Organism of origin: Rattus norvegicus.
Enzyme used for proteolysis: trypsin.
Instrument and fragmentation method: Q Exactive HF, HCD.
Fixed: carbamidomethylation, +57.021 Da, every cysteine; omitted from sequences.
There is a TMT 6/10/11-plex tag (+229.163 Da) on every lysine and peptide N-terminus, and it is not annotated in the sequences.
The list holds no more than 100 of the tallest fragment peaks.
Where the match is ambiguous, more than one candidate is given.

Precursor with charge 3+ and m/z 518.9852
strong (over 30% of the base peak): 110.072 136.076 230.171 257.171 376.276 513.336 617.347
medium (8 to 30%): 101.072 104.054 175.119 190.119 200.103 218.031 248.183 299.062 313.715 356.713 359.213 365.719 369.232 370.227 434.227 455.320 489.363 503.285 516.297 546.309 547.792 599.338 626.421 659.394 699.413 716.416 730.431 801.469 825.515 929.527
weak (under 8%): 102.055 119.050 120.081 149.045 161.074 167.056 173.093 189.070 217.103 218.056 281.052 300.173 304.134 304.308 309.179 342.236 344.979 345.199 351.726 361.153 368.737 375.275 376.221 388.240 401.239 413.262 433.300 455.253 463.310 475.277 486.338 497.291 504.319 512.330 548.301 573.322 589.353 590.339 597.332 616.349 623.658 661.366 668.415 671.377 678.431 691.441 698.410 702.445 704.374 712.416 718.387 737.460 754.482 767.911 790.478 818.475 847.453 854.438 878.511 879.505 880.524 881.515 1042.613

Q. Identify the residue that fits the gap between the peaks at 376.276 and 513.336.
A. gap=137.060; residue=histidine (H); residue mass=137.059

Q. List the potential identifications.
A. SAQTIAQLHK [99%]

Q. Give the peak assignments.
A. 101.072 is immonium Q; 110.072 is immonium H; 200.103 is int AQ; 230.171 is whole tag; 257.171 is y2^2; 313.715 is y3^2; 369.232 is y4-17^2; 370.227 is b2-18; 376.276 is y1; 388.240 is b2; 413.262 is y5^2; 513.336 is y2; 516.297 is b3; 589.353 is a4; 590.339 is b9^2; 599.338 is b4-18; 617.347 is b4; 626.421 is y3; 712.416 is b5-18; 730.431 is b5; 737.460 is y4-17; 754.482 is y4; 801.469 is b6; 825.515 is y5; 929.527 is b7; 1042.613 is b8

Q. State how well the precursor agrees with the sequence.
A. Compared with the calculated m/z (518.9838), the error amounts to +2.7 ppm.

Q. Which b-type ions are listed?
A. b2, b3, b4, b5, b6, b7, b8 and b9.

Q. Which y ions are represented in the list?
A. y1, y2, y3, y4 and y5.

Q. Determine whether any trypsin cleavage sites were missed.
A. No missed cleavages.